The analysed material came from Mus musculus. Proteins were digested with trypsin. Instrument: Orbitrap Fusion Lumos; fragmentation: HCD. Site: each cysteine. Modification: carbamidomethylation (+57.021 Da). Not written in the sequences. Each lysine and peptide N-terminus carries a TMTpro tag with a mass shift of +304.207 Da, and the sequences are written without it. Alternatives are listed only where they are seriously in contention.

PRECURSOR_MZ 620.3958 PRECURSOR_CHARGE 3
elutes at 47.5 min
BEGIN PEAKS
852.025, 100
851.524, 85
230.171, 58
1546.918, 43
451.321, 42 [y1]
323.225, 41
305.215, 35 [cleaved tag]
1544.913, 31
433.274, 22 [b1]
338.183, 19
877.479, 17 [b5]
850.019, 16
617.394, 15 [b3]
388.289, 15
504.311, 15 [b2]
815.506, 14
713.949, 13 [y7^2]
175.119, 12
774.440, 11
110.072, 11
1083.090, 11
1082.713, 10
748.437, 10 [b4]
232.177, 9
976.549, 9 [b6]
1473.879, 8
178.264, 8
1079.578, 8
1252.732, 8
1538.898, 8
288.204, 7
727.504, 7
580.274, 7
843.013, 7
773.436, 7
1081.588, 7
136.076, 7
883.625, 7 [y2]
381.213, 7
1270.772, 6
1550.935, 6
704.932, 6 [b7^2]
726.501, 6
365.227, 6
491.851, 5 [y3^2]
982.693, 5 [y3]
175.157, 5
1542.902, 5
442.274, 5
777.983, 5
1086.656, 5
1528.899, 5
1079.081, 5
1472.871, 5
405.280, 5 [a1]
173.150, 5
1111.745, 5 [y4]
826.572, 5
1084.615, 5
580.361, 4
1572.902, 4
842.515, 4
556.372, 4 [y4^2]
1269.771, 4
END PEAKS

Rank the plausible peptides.
1. QALMEVKK (0.99)

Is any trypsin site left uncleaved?
The number of missed sites is 1: after K7.

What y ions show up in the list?
y1, y2, y3, y4 and y7.

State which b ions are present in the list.
b1, b2, b3, b4, b5, b6 and b7.

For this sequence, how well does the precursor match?
Calculation gives m/z 620.3917, hence an error of +6.7 ppm.